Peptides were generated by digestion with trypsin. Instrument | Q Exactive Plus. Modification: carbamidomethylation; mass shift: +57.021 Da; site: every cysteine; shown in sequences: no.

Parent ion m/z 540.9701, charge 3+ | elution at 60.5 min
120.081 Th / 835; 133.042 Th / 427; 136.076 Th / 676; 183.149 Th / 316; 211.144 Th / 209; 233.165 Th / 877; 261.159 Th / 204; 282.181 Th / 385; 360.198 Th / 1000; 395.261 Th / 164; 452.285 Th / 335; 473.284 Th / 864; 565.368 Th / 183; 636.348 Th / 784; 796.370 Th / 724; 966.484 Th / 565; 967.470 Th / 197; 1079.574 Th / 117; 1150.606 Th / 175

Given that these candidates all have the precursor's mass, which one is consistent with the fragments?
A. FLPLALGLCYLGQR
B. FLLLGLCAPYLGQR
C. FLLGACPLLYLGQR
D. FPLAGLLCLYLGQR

It's A: FLPLALGLCYLGQR. Matches among the b and y ions: 8 for A, 4 for B, 4 for C and 3 for D.

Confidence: high
Ions assigned: 360.20: y(3) | 473.28: y(4) | 636.35: y(5) | 796.37: y(6) | 966.48: y(8) | 1079.57: y(9) | 1150.61: y(10) | 261.16: b(2) | 233.17: a(2) | 183.15: LP-28 internal | 211.14: LP internal | 282.18: PLA internal | 452.29: PLALG internal | 565.37: PLALGL internal | 120.08: F immonium | 133.04: C(cam) immonium | 136.08: Y immonium